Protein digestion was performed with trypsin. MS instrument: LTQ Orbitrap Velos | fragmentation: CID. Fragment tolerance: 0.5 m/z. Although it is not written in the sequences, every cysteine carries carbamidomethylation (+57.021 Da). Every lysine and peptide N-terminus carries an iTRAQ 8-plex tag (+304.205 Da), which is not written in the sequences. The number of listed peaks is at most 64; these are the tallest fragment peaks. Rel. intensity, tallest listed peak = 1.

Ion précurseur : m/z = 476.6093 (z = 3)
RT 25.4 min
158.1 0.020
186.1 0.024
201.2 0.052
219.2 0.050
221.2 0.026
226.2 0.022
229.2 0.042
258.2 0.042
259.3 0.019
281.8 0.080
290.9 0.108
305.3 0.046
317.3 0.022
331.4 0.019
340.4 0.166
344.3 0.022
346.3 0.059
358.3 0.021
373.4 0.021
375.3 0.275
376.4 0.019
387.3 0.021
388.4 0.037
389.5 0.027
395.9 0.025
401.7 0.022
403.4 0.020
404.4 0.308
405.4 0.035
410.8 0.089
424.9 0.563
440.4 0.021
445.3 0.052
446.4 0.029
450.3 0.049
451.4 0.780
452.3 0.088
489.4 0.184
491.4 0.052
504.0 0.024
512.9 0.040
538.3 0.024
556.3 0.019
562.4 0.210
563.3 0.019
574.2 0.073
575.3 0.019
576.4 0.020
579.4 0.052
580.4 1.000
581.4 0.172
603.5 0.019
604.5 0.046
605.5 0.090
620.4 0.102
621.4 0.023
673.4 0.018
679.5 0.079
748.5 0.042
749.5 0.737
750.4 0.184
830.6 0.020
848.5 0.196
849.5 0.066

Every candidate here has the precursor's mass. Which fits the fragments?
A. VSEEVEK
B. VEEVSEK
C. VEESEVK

Candidate A. A count of matched b and y ions gives 12 for A, 7 for B and 7 for C.

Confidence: almost certain, 99%
Explained peaks: [(226.2, "y1²⁺"), (290.9, "y2²⁺"), (340.4, "y3²⁺"), (375.3, "b4²⁺"), (404.4, "b1"), (405.4, "b1 isotope"), (424.9, "b5²⁺"), (451.4, "y1"), (452.3, "y1 isotope"), (489.4, "b6²⁺"), (491.4, "b2"), (512.9, "y6²⁺"), (562.4, "y2-H2O"), (563.3, "y2-H2O isotope"), (580.4, "y2"), (581.4, "y2 isotope"), (620.4, "b3"), (621.4, "b3 isotope"), (679.5, "y3"), (749.5, "b4"), (750.4, "b4 isotope"), (848.5, "b5"), (849.5, "b5 isotope")]